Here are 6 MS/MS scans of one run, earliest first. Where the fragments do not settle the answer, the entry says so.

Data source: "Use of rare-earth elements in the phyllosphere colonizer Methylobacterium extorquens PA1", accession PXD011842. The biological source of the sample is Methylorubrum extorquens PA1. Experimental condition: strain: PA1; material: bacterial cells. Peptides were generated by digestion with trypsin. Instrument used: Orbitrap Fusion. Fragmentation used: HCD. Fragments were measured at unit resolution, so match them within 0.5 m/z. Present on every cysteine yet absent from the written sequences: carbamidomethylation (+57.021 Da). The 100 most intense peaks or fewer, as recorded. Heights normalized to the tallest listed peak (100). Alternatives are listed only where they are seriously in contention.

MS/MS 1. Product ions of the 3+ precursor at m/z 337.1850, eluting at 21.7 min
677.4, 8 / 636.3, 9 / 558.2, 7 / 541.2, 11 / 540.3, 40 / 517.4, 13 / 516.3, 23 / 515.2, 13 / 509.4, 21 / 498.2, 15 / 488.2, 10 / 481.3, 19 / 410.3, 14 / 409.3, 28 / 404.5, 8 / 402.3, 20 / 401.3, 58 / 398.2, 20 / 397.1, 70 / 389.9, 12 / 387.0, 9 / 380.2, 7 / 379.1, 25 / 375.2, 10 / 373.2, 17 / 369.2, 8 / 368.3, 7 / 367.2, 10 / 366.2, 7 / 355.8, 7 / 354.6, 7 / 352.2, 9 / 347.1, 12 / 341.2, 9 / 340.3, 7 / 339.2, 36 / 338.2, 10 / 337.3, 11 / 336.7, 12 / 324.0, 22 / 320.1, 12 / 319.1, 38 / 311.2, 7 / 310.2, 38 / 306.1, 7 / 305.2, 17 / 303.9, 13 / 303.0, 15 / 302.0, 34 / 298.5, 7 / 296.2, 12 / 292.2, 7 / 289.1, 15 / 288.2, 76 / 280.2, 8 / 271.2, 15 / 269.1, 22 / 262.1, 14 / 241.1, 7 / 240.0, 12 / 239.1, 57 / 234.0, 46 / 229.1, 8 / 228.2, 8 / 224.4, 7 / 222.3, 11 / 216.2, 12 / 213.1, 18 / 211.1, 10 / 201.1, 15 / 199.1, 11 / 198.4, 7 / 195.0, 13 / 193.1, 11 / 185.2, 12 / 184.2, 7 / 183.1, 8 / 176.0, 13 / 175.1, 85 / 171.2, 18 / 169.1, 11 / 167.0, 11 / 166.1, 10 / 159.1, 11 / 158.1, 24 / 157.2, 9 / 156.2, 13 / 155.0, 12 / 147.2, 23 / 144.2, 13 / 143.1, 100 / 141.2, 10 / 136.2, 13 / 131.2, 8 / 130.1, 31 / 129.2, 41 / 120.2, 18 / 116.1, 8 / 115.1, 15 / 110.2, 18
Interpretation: THASPDLLR
Assignment confidence: 85%
Also possible: none of these, probability 15%
Residues the ladder does not order: T1-H2
Peak identities: 175.1 y1, 288.2 y2, 397.1 b4, 401.3 y3, 239.1 b2, 310.2 b3, 158.1 y1-17, 516.3 y4, 402.3 y3 M+1, 398.2 b4 M+1, 305.2 b6(2+), 271.2 y2-17, 199.1 b4(2+), 211.1 a2, 292.2 b3-18

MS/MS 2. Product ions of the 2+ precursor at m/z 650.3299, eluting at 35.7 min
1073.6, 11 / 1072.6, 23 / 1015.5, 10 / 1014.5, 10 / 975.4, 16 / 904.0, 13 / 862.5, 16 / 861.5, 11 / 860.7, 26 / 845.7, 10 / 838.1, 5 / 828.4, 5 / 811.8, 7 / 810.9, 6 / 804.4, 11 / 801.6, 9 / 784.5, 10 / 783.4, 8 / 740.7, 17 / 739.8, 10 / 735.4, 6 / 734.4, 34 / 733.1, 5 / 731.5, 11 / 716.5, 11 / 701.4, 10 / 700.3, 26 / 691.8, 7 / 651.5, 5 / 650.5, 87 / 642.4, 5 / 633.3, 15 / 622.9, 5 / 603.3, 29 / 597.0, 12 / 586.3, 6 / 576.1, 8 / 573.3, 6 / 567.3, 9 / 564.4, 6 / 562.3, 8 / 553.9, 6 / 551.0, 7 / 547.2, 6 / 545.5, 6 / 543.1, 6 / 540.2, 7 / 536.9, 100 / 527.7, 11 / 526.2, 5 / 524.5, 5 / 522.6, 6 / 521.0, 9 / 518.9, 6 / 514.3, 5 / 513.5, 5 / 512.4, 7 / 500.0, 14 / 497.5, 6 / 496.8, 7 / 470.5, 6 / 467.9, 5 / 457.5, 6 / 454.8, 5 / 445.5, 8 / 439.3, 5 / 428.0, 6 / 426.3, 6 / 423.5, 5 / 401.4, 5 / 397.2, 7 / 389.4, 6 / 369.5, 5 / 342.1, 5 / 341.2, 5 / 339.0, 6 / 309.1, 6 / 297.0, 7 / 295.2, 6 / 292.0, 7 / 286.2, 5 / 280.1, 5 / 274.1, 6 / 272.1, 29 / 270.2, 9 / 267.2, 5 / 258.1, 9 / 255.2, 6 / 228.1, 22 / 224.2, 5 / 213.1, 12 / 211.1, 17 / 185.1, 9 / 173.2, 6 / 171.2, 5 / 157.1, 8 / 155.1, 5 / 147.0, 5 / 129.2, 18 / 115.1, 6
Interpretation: LNPDGSLTTEPR
Assignment confidence: 95%
Residues the ladder does not order: L1-N2, G5-S6, P11-R12
Peak identities: 536.9 y10(2+), 272.1 y2, 603.3 y5, 860.7 y8, 1072.6 y10, 228.1 b2, 211.1 b2-17, 975.4 y9, 1073.6 y10 M+1, 861.5 y8 M+1, 716.5 y6, 567.3 b6-17, 157.1 y1-18, 586.3 y5-17, 255.2 y2-17, 401.4 y3

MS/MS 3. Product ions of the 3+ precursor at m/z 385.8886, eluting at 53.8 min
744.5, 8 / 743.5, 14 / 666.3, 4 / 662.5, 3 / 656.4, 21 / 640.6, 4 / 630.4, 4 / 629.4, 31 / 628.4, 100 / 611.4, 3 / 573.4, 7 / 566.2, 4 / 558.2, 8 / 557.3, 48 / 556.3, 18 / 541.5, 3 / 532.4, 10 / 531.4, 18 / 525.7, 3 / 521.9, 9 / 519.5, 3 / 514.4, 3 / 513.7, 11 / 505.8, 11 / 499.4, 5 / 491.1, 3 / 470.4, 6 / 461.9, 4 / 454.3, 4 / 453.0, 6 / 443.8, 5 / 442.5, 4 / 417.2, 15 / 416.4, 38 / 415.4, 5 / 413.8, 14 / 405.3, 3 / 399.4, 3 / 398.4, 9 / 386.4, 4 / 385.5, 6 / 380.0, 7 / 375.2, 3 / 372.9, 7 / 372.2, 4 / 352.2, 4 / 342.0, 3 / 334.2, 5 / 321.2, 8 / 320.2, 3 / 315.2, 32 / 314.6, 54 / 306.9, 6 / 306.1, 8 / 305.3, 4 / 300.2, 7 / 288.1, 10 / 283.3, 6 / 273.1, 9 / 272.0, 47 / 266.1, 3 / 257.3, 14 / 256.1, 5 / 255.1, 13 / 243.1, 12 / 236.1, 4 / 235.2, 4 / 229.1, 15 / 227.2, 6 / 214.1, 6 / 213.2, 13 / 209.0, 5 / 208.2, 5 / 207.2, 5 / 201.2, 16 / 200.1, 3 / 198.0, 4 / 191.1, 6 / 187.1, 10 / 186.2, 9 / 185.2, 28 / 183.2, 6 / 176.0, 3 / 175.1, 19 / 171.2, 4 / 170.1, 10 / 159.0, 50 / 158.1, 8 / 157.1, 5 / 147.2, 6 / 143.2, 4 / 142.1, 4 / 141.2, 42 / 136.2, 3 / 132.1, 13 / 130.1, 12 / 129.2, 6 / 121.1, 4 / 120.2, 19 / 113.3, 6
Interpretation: IWIDPDKLR
Assignment confidence: 98%
Residues the ladder does not order: K7-L8
Peak identities: 628.4 y5, 314.6 y5(2+), 159.0 immonium W, 416.4 y3, 629.4 y5 M+1, 175.1 y1, 531.4 y4, 417.2 y3 M+1, 743.5 y6, 257.3 y4-18(2+), 521.9 y8(2+), 398.4 y3-18, 744.5 y6 M+1, 300.2 b2

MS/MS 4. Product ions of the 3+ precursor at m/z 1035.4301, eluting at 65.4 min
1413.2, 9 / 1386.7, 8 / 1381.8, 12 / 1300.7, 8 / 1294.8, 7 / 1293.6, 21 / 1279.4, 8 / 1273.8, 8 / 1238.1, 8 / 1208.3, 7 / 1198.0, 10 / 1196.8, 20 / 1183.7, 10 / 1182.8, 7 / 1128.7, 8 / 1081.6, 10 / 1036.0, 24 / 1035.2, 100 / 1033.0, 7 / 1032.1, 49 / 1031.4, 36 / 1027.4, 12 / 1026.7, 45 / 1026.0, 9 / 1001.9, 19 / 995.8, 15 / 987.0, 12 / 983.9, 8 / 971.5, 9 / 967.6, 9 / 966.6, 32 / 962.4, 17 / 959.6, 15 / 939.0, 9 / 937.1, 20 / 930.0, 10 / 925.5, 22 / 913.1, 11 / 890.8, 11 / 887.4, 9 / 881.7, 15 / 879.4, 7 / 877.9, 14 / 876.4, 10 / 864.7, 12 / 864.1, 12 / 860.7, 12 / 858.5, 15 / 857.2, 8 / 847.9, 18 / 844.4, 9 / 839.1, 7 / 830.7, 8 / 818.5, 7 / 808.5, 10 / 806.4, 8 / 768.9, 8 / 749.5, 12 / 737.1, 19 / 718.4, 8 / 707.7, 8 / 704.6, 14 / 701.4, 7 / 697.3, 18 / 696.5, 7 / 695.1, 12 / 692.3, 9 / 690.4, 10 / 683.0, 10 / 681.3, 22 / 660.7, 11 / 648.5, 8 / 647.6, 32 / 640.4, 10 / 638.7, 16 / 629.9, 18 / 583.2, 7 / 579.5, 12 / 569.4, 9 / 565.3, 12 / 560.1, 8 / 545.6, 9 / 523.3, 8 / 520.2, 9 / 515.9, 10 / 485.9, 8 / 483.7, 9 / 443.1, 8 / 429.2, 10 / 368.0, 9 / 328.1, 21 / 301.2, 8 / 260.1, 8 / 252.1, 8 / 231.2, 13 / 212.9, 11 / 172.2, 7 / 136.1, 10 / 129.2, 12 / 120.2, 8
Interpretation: none found

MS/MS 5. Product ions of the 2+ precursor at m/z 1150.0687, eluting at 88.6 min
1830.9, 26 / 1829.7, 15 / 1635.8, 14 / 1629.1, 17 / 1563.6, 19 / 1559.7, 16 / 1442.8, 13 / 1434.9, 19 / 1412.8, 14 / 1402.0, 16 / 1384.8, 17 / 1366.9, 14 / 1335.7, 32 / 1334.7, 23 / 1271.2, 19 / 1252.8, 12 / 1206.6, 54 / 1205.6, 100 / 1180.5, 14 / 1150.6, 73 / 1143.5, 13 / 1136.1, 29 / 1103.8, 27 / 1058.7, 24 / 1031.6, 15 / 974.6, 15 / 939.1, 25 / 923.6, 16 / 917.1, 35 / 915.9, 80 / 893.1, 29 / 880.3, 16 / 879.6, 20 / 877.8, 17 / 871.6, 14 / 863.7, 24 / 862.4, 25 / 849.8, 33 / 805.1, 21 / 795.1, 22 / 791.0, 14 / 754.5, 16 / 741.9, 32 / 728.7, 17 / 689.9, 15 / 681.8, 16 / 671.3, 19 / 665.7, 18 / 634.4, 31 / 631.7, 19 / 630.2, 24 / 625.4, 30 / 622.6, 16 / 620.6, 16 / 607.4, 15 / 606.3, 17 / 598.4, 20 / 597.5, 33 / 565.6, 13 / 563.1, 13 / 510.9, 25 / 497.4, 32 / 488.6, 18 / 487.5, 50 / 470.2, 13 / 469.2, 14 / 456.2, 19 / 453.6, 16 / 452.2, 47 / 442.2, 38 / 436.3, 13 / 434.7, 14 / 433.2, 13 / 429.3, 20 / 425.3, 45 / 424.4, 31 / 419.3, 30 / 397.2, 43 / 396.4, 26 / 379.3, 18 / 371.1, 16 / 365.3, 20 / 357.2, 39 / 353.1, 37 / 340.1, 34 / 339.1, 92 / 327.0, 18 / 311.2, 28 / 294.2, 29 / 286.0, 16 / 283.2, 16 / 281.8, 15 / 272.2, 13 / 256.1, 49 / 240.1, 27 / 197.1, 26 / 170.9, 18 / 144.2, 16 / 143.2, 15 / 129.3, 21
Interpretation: no confident match

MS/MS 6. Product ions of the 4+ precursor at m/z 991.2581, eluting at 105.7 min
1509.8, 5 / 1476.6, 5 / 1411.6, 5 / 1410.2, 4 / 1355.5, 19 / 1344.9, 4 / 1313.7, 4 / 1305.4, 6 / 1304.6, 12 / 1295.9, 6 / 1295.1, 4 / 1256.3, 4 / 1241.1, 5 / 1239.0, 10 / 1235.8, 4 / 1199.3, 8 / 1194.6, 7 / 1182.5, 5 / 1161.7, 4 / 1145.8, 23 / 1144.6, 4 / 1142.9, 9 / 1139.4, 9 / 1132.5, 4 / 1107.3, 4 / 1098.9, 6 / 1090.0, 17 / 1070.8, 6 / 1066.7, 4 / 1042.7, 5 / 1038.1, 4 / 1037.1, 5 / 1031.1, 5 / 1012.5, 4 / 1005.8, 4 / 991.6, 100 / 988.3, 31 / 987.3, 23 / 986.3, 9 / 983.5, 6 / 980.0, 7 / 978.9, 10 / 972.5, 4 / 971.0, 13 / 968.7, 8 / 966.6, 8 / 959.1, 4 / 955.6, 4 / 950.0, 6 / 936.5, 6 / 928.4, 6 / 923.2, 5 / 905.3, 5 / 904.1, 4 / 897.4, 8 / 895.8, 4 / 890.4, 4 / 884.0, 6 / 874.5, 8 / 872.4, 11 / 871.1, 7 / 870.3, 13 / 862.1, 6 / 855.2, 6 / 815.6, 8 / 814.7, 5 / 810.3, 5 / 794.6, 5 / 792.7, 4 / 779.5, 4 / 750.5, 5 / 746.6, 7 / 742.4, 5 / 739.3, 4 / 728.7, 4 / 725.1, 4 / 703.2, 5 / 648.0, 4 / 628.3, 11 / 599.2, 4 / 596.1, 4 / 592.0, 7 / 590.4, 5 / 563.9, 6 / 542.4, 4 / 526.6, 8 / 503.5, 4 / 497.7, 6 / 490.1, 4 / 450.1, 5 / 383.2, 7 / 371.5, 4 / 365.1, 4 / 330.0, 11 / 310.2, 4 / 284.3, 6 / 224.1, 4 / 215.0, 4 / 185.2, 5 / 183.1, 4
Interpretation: no reliable match